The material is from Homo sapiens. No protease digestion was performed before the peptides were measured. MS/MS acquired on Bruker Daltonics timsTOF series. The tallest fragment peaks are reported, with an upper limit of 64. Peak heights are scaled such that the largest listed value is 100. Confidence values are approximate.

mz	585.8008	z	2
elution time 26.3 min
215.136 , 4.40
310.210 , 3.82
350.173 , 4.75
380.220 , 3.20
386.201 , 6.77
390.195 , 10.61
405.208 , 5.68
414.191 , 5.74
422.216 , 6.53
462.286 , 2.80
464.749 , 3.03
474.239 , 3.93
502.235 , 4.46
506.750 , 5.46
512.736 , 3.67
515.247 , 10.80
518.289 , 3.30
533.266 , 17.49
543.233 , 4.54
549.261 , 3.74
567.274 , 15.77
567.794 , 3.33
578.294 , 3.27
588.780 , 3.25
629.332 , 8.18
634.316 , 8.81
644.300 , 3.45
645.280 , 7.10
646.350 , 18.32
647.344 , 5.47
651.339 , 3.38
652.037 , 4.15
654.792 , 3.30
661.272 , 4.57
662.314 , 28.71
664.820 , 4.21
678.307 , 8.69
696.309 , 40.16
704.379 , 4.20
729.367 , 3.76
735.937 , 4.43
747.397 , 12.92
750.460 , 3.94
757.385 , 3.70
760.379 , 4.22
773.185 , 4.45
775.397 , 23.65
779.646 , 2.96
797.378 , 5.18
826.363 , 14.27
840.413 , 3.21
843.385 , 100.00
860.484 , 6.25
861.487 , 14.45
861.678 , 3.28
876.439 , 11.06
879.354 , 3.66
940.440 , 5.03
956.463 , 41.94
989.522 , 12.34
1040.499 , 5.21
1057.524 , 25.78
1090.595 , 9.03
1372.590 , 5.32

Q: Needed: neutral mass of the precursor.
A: 1169.587 Da, obtained as 2 × (m/z − 1.00728).

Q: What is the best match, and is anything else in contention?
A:
- ITIFEKQEY - near certain, 99%

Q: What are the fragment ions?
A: 215.136 b2, 310.210 b3-H2O, 386.201 internal-EKQ, 390.195 internal-IFE, 405.208 internal-FEK, 515.247 internal-EKQE, 518.289 internal-IFEK, 533.266 internal-FEKQ, 549.261 y4-H2O, 567.274 y4, 678.307 y5-H2O, 696.309 y5, 826.363 y6-NH3, 843.385 y6, 860.484 b7, 956.463 y7, 989.522 b8, 1040.499 y8-NH3, 1057.524 y8

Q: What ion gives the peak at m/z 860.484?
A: m/z 860.484 corresponds to b7, i.e. the first 7 residues (ITIFEKQ), charge 1+.

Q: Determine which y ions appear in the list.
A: y4, y5, y6, y7 and y8.

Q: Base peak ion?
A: The peak at m/z 843.385 belongs to y6, i.e. the last 6 residues (FEKQEY), charge 1+.

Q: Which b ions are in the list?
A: b2, b7 and b8.